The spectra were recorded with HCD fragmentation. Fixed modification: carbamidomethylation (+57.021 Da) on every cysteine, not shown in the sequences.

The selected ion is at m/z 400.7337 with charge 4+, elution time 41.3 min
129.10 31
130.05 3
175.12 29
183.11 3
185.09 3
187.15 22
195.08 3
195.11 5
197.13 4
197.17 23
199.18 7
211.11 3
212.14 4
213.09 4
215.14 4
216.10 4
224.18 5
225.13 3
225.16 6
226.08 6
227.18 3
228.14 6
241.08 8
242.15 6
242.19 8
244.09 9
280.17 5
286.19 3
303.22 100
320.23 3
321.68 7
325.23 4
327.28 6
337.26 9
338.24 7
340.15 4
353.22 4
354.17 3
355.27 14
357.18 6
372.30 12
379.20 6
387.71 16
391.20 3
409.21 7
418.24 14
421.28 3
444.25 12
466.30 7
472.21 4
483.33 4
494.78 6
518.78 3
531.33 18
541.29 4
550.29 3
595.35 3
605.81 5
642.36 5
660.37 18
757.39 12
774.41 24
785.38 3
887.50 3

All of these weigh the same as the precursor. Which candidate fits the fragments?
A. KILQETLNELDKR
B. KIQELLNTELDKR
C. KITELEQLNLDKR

Answer A: KILQETLNELDKR. Matching b and y ions: 13 for A, 7 for B and 5 for C.

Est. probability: 99%
Annotation: y2 (303.22) | y1 (175.12) | y6 (774.41) | TL-CO internal (187.15) | y5 (660.37) | y4 (531.33) | y6 2+ (387.71) | y3 (418.24) | b3 (355.27) | y7 2+ (444.25) | y6-NH3 (757.39) | b3-H2O (337.26) | NE internal (244.09) | b2 (242.19) | b4-NH3 (466.30) | b3-NH3 (338.24) | y5-H2O 2+ (321.68) | IL-CO internal (199.18) | b2-NH3 (225.16) | y6-NH3 2+ (379.20) | NE-H2O internal (226.08) | LN internal (228.14) | y8 2+ (494.78) | LQ internal (242.15) | LNE internal (357.18) | a3 (327.28) | b2-H2O (224.18) | y5-H2O (642.36) | TL internal (215.14) | NELD internal (472.21) | NE-CO internal (216.10) | b4 (483.33) | TL-H2O internal (197.13) | y9-H2O 2+ (550.29) | y2-NH3 (286.19) | b5-NH3 (595.35) | IL internal (227.18) | y7 (887.50)